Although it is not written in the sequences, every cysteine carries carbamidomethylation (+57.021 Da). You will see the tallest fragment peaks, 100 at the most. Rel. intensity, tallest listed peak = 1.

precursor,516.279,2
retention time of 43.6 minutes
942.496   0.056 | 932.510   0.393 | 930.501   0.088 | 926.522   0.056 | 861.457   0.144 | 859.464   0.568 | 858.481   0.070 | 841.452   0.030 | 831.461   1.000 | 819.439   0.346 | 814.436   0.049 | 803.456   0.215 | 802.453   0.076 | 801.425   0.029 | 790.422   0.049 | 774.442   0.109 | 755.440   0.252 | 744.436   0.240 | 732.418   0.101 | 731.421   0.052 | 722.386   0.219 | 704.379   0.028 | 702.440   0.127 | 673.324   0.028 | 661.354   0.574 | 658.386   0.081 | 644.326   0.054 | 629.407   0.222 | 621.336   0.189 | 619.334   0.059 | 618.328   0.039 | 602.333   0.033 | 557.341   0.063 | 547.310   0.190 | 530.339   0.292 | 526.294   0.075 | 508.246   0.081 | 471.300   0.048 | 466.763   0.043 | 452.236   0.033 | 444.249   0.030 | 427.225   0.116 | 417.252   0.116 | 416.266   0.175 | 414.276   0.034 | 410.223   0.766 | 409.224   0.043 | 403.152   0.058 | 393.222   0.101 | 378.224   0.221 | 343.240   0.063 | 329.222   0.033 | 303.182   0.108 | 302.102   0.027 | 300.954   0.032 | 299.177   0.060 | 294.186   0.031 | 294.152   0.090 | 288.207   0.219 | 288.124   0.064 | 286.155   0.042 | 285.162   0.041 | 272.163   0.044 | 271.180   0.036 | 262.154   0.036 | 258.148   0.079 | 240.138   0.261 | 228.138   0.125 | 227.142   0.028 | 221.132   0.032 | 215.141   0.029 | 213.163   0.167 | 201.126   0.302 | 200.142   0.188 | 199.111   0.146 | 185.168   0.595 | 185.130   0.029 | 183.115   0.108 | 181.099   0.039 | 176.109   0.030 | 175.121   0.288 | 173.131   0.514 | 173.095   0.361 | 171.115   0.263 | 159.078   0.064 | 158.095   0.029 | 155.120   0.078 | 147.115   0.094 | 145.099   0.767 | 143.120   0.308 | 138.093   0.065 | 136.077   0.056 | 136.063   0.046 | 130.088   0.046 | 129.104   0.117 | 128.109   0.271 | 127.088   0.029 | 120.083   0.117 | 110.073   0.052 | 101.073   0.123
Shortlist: {"TAN[+0.9840]DVLEIR": "99%"}
Explained intensity: 23%; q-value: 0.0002; Protein match: Pyruvate kinase (pyk, A0A1D2LXA8); Protein's organism: Brochothrix thermosphacta; Measured neutral mass: 1030.543 Da; Residues the ladder does not order: none
Peak identities:
145.099 a2
158.095 y1-17
173.095 b2
175.121 y1
271.180 y2-17
288.124 b3
288.207 y2
302.102 internal AN[+0.9840]D
403.152 b4
417.252 y3
530.339 y4
629.407 y5
744.436 y6
841.452 y7-18
859.464 y7
930.501 y8

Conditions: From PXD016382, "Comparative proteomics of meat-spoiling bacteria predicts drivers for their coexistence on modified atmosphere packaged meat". Conditions of this sample: material: bacterial cells; medium: meat simulation medium; time: exponential growth phase. Digestion enzyme: trypsin. MS instrument: Q Exactive HF-X | fragmentation: HCD.